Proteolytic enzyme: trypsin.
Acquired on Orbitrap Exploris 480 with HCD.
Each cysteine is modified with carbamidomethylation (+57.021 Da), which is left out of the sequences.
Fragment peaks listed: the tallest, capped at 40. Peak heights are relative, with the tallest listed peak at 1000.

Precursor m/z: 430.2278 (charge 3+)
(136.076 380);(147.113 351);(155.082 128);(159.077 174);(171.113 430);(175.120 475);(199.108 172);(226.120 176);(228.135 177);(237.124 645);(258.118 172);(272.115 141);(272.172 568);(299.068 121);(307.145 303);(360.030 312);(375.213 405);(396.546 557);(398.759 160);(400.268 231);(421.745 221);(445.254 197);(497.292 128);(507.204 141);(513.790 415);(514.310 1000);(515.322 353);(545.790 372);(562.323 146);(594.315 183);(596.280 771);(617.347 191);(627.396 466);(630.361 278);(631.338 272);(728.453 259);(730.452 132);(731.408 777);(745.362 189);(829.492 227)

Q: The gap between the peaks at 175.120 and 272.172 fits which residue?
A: Measured gap 97.052 versus residue mass 97.053: a match to proline (P).

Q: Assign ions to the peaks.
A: 175.120 y1; 272.172 y2; 400.268 y3; 514.310 y4; 627.396 y5; 829.492 y7; 545.790 y10++; 594.315 y11++; 396.546 y11+++; 199.108 b2; 513.790 y10-CH4SO++; 171.113 a2; 228.135 a3

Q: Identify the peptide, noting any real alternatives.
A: TPGGM(+15.99)TTLNKPR
ID confidence: very high, 99%